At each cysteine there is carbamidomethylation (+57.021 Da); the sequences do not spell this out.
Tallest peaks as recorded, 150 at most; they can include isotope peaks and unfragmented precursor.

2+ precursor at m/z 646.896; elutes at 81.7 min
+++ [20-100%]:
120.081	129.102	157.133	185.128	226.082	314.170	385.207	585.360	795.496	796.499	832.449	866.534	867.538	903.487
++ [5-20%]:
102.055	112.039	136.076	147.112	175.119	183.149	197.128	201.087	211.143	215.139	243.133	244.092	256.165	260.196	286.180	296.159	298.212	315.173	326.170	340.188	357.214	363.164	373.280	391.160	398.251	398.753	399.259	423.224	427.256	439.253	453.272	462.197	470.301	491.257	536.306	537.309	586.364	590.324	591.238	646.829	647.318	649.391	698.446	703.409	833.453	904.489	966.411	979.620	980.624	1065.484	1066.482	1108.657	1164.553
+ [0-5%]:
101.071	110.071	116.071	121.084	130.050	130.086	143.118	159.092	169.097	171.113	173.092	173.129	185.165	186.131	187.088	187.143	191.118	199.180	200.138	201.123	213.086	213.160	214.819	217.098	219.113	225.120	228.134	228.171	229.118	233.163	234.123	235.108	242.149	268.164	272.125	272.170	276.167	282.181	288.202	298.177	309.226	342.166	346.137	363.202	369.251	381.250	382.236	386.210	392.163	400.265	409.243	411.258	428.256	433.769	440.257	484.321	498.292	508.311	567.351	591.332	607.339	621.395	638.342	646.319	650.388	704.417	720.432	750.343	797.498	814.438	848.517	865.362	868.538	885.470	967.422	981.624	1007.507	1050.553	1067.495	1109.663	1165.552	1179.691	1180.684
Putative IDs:
- LAEIAPLPDILK | 0.99
Modified residues: none; Molecular formula: C61H105N13O17; Intensity explained: 63%; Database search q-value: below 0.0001; Protein match: Uncharacterized protein (A0A7M7TAN9); Organism: Nasonia vitripennis; Measured neutral mass: 1291.777 Da
Peak annotations: 795.496 (y7+), 314.170 (b3+), 185.128 (b2+), 585.360 (y5+), 866.534 (y8+), 796.499 (y7+ iso1), 157.133 (a2+), 129.102 (y1-H2O+), 385.207 (internal-AEIA), 867.538 (y8+ iso1), 979.620 (y9+), 201.087 (internal-AE), 215.139 (internal-EI-CO), 326.170 (internal-LPD), 586.364 (y5+ iso1), 315.173 (b3+ iso1), 427.256 (b4+), 536.306 (internal-PLPDI), 398.251 (y7++), 243.133 (internal-EI), 211.143 (internal-PL), 102.055 (imm. E), 183.149 (internal-PL-CO), 399.259 (a4+), 1108.657 (y10+), 147.112 (y1+), 649.391 (internal-PLPDIL), 423.224 (internal-PLPD), 980.624 (y9+ iso1), 439.253 (internal-LPDI), 373.280 (y3+), 698.446 (y6+), 470.301 (y4-H2O+), 260.196 (y2+), 296.159 (b3-H2O+), 398.753 (y7++ iso1), 537.309 (internal-PLPDI iso1), 498.292 (b5+), 130.086 (y1-NH3+), 797.498 (y7+ iso2), 186.131 (b2+ iso1), 386.210 (internal-AEIA iso1), 213.086 (internal-PD), 868.538 (y8+ iso2), 1109.663 (y10+ iso1), 1179.691 (y11+), 201.123 (internal-DI-CO), 282.181 (internal-IAP), 848.517 (y8-H2O+), 433.769 (y8++), 409.243 (b4-H2O+), 428.256 (b4+ iso1), 567.351 (y5-H2O+), 440.257 (internal-LPDI iso1), 169.097 (internal-AP), 981.624 (y9+ iso2), 173.092 (internal-AE-CO), 400.265 (a4+ iso1), 229.118 (internal-DI)

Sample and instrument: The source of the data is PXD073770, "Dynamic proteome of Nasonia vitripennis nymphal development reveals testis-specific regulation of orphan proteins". The sample is from Nasonia vitripennis. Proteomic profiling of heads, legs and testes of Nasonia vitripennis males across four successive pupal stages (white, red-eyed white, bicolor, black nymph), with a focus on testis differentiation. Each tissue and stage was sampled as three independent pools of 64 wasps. For digestion, trypsin was used. Instrument for these spectra: Q Exactive HF.